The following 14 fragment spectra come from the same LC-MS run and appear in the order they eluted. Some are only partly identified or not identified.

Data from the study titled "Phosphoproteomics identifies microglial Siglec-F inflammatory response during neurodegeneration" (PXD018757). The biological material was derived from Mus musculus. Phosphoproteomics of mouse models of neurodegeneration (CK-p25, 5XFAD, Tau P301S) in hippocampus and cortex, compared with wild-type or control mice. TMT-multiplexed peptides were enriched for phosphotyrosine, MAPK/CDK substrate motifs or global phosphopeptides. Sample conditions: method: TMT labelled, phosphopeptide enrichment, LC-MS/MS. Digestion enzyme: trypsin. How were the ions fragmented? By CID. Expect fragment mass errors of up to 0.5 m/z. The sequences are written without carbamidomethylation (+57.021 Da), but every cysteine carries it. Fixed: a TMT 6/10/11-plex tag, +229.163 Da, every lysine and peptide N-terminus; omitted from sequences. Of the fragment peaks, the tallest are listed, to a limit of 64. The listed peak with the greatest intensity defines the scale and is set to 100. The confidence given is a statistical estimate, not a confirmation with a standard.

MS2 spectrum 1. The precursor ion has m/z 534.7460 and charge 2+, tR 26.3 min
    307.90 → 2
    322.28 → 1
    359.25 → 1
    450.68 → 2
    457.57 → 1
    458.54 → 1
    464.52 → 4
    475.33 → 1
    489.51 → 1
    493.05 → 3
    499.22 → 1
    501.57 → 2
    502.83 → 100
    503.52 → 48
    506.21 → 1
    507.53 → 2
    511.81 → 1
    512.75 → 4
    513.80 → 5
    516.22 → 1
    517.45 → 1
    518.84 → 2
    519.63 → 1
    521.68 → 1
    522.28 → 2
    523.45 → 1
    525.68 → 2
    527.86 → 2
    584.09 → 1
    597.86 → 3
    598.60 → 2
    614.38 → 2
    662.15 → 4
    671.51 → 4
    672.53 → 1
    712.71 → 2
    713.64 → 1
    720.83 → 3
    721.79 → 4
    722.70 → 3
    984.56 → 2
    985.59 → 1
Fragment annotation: no assignments
First choice: no confident match

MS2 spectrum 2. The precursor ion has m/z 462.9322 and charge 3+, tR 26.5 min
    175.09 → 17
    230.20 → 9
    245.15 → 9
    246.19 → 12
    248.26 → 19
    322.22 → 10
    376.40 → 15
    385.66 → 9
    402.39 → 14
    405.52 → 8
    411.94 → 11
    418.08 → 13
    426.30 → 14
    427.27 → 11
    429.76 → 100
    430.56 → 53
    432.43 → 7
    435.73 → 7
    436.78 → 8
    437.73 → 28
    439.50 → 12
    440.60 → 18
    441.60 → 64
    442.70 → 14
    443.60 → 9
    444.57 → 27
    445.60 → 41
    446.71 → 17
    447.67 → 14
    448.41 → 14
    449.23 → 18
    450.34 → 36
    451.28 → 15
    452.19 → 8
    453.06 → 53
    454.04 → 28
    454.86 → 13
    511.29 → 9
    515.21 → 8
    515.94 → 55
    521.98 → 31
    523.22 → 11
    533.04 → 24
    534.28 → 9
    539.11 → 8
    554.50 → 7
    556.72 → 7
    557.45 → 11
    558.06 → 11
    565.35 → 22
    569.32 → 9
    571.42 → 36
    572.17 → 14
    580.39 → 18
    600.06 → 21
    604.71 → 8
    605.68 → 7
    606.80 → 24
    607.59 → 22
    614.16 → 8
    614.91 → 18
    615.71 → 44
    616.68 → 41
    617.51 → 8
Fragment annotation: y_1 +R (175.09); y_2 +A (246.19); y_4 +GV (402.39); y_5 +Y (565.35); y_9++ (453.06); b_6++ (411.94); b_8++ +YG (521.98); b_9++ +V (571.42); b_10++ +A (606.80)
First choice: RPGGPQYGVAR (very low, 30%)

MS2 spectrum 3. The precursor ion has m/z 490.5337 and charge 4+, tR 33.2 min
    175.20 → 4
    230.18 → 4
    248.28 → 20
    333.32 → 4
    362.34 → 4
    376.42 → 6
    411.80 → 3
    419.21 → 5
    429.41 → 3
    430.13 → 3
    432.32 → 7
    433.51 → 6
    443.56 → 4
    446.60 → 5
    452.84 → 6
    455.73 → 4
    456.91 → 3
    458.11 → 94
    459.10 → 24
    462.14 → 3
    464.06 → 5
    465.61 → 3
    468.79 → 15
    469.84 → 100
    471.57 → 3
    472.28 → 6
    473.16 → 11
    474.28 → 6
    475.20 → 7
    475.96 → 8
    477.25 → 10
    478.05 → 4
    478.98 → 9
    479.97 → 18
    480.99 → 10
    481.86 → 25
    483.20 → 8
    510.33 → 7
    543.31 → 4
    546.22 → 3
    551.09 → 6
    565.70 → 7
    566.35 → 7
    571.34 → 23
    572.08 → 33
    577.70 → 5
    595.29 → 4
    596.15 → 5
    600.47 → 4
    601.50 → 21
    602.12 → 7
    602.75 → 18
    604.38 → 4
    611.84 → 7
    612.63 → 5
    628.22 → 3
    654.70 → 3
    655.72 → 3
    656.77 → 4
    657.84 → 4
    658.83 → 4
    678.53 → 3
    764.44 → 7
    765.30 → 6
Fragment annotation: no assignments
First choice: none found

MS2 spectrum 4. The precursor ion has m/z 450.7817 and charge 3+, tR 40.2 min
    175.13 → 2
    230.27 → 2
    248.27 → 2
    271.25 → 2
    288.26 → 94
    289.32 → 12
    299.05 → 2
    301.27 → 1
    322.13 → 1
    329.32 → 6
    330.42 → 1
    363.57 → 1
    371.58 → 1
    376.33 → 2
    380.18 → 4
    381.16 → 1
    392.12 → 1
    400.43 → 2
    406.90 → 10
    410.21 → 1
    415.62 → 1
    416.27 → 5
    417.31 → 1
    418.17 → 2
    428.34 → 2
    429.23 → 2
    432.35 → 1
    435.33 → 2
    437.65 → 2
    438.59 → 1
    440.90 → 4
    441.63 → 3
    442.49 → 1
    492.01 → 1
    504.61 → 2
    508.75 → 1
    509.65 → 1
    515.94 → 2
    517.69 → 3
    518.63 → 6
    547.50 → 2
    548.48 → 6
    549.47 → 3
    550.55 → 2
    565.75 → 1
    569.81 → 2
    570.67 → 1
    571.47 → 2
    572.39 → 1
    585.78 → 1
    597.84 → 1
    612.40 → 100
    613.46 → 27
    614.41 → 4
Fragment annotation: no assignments
First choice: unknown

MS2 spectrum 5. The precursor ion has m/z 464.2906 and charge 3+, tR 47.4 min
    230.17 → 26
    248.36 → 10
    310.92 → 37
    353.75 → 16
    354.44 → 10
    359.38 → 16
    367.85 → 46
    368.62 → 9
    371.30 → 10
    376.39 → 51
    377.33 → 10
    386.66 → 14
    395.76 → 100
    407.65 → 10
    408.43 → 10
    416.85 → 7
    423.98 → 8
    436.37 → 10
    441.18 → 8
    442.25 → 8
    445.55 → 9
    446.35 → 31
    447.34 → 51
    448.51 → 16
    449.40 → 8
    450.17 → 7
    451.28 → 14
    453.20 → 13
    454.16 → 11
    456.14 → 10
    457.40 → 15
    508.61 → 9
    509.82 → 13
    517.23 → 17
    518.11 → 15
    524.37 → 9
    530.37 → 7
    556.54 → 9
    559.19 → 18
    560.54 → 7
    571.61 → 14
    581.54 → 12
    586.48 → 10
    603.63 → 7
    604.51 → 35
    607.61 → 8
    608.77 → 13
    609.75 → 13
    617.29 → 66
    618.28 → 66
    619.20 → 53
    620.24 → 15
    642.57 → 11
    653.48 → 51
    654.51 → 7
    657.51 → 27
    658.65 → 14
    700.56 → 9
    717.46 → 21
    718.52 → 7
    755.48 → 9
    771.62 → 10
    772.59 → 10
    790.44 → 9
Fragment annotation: y_1 +K (376.39); y_2 +A (447.34); y_3 +L (560.54); y_4 +P (657.51); y_5 +N (771.62); b_3++ +SFR (310.92); b_4++ +N (367.85); b_7++ +PLA (508.61); b_2-H2O (446.35); a_2 (436.37); y_1 M+1 (377.33); y_2 M+1 (448.51); y_4 M+1 (658.65)
First choice: SFRNPLAK (low, 45%)

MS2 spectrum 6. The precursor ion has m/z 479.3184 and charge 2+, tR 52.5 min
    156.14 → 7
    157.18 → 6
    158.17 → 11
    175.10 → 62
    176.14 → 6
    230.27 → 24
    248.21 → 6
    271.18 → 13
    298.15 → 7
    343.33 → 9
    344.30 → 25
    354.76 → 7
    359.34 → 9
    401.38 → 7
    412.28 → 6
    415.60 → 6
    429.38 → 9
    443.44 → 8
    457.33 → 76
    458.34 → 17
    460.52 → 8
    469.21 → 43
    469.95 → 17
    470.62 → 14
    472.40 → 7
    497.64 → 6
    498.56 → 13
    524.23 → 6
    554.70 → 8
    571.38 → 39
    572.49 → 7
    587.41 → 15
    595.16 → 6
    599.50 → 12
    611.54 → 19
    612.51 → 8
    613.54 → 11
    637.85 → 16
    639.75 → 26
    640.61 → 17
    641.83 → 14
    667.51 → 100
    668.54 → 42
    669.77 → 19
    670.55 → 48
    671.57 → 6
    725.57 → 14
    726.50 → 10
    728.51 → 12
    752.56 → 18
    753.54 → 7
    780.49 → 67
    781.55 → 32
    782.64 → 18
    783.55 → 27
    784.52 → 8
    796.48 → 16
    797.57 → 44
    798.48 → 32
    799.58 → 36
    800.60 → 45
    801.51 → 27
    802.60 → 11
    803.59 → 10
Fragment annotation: no assignments
First choice: unidentified

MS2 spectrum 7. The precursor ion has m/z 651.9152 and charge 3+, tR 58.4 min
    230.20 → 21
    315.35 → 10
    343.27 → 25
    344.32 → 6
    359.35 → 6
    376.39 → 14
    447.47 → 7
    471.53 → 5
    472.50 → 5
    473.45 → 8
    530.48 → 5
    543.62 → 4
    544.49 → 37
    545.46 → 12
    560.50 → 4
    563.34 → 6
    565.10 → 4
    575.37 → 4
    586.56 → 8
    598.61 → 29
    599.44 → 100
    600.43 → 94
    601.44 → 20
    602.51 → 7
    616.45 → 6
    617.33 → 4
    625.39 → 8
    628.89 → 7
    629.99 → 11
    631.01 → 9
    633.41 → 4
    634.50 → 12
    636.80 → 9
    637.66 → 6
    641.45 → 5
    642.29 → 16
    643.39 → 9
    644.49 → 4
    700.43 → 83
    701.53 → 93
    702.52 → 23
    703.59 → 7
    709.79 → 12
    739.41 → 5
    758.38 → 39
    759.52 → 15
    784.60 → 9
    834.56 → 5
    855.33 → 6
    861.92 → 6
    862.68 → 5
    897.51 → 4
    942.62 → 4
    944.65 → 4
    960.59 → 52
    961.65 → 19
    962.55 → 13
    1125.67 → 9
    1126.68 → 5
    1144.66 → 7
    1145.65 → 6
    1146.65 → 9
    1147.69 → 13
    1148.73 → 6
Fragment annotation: no assignments
First choice: no reliable match

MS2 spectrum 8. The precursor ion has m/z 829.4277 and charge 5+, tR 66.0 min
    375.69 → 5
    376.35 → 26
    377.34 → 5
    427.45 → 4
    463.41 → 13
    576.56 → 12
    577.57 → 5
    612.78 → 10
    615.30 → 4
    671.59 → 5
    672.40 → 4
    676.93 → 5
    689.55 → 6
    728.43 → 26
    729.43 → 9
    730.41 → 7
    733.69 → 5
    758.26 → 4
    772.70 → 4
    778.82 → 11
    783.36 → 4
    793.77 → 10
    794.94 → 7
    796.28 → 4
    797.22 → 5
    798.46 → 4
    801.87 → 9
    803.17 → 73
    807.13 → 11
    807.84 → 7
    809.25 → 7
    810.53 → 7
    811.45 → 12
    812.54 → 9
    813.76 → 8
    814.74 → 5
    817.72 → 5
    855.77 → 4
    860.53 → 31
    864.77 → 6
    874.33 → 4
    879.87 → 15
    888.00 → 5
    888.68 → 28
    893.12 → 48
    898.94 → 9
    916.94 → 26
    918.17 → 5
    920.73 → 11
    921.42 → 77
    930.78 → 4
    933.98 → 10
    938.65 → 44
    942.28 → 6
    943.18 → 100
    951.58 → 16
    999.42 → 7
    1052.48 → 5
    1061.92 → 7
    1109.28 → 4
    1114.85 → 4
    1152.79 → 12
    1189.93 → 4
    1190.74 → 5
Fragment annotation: no assignments
First choice: no reliable match

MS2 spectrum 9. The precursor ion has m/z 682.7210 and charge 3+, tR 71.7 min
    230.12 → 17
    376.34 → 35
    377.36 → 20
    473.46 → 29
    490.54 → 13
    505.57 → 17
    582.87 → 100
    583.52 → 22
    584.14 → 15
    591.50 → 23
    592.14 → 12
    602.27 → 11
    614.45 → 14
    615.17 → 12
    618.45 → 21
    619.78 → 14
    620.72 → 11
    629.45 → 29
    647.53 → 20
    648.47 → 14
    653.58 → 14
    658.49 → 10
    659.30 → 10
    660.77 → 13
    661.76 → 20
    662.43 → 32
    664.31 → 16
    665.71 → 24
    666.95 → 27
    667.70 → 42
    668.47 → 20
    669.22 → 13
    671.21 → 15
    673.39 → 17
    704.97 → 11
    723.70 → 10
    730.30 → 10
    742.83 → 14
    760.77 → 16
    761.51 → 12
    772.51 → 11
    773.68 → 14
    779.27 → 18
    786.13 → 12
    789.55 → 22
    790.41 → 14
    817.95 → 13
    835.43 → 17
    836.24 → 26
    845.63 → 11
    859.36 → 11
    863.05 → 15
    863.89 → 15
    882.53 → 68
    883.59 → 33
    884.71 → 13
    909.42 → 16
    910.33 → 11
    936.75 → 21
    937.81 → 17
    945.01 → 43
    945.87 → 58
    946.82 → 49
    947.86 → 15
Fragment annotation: y_8 (882.53); y_13++ (835.43); b_6++ (582.87); b_7++ +A (618.45); b_11++ (789.55); b_12++ +F (863.05); b_13++ +F (936.75); y_8 M+1 (883.59)
First choice: FISDKDASVVGFFR (low, 60%)

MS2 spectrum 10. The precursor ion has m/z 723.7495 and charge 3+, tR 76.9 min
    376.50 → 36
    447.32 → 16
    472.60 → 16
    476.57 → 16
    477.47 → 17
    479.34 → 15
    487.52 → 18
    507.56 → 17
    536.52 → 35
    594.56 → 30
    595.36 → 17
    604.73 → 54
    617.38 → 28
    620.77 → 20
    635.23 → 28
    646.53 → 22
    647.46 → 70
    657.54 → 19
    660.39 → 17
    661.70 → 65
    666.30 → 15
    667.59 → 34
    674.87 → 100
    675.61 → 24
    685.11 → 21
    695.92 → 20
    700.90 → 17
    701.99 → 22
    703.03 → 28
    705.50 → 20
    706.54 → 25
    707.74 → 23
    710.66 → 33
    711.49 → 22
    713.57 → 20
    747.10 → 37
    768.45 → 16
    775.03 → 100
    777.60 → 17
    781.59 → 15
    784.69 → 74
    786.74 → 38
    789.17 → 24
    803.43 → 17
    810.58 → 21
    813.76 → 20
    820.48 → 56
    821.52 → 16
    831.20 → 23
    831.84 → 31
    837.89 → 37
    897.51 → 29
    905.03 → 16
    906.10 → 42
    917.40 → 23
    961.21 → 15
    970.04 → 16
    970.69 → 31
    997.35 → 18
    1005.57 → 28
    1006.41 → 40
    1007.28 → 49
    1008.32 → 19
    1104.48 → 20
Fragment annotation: no assignments
First choice: unknown

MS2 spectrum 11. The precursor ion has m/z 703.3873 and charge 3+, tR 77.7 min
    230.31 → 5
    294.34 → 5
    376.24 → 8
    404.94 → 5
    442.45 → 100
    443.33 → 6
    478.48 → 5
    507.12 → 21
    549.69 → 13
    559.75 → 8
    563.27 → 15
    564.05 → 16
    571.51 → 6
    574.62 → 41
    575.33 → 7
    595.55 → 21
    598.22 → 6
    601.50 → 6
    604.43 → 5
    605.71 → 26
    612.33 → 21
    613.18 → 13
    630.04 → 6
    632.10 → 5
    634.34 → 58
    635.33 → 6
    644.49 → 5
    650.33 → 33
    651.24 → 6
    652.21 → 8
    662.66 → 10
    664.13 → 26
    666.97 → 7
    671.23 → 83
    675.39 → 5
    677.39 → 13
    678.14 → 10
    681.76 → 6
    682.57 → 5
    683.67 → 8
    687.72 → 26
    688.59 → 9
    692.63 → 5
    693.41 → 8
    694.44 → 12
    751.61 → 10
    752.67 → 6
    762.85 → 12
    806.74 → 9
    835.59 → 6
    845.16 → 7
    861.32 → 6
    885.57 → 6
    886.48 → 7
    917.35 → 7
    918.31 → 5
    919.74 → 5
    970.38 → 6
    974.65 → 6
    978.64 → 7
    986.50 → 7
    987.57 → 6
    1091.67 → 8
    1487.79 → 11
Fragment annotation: no assignments
First choice: unidentified

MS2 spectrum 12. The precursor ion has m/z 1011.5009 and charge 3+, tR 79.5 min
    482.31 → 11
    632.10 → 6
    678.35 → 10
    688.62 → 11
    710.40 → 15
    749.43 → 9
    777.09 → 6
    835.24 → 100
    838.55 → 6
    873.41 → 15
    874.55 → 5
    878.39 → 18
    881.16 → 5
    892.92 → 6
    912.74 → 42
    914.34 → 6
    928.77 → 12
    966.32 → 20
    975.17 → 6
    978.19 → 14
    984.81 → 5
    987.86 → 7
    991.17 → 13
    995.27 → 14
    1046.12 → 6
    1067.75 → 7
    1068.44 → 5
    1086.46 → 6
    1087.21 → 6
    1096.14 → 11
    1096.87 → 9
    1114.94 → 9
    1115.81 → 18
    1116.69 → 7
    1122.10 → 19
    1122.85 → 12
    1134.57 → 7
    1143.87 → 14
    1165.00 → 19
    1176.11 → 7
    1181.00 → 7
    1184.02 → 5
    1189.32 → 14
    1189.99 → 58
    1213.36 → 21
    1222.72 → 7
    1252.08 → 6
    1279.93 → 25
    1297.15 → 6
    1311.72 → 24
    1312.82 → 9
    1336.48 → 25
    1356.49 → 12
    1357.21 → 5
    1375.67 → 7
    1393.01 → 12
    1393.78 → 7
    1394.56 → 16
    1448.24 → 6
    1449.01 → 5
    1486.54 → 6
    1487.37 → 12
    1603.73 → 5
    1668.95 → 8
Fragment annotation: no assignments
First choice: not identified

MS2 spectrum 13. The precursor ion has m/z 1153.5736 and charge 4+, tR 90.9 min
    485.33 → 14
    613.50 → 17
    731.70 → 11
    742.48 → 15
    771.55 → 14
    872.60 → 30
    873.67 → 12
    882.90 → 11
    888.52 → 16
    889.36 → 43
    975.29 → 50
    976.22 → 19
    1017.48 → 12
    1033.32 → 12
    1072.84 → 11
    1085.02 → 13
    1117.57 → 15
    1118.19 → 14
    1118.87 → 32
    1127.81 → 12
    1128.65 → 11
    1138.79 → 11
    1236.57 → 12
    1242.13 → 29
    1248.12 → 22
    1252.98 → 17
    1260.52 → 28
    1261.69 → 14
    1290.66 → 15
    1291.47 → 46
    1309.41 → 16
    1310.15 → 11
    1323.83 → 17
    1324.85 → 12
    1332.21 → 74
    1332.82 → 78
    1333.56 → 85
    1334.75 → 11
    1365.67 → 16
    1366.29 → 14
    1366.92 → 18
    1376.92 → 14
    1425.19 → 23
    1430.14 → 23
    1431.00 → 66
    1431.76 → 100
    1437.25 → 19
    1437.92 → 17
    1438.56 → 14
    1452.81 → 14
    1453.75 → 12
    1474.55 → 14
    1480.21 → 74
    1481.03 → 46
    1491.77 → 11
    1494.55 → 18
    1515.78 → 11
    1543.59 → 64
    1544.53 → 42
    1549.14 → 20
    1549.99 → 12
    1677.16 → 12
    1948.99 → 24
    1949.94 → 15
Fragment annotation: y_3 +YFR (485.33); y_4 +Q (613.50); y_5 +E (742.48); y_6 +F (889.36); y_7 +Q (1017.48); y_9 +DQ (1260.52); y_15 (1948.99); y_15++ (975.29); y_21++ (1491.77); y_22++ +N (1549.14); b_5 (771.55); b_6 +T (872.60); b_13 (1515.78); b_20++ (1332.21); b_22++ +PI (1437.25); b_6 M+1 (873.67); y_9 M+1 (1261.69); y_15 M+1 (1949.94)
First choice: LTIVDTPGFGDAVNNSECWKPITDYVDQQFEQYFR (fairly high, 90%)
Modifications: only the fixed ones
Theoretical neutral mass: 4610.2470 Da
Intensity explained: 27%
Cleavages seen: 12 of 34

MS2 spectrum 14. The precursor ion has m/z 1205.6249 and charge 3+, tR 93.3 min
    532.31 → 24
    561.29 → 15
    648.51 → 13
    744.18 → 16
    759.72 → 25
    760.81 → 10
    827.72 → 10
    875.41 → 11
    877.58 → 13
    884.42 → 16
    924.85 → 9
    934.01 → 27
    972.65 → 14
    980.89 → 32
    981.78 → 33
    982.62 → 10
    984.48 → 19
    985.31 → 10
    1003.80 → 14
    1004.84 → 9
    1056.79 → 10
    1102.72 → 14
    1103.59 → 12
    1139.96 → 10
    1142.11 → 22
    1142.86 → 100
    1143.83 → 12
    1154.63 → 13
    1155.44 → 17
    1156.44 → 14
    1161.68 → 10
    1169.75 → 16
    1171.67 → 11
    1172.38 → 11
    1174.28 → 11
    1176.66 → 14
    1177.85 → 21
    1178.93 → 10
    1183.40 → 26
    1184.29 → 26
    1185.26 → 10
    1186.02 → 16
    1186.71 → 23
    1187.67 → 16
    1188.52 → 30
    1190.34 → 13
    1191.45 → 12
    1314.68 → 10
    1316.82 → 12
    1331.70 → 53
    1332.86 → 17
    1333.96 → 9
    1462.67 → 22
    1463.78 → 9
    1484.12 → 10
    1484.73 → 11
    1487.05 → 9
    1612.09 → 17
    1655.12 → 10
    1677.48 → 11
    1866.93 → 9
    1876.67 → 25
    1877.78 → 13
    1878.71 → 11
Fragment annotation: y_4 (561.29); y_5 +S (648.51); y_7 +QV (875.41); y_11 (1331.70); y_12 +M (1462.67); y_17++ (980.89); b_15 (1866.93); b_15++ (934.01); b_16++ +T (984.48); b_19++ +GQM (1142.86); b_25++ (1484.73); b_28++ +SWL (1677.48); y_11-NH3 (1314.68); y_16++ or b_15-H2O++ (924.85); y_11 M+1 (1332.86); y_12 M+1 (1463.78)
First choice: GGEEPLPEGLFWLLVTGQMPTEEQVSWLSR (fairly high, 90%)
Modifications: only the fixed ones
Theoretical neutral mass: 3613.8330 Da
Intensity explained: 34%
Cleavages seen: 9 of 29
Protein: Citrate synthase, mitochondrial (Cs, Q9CZU6)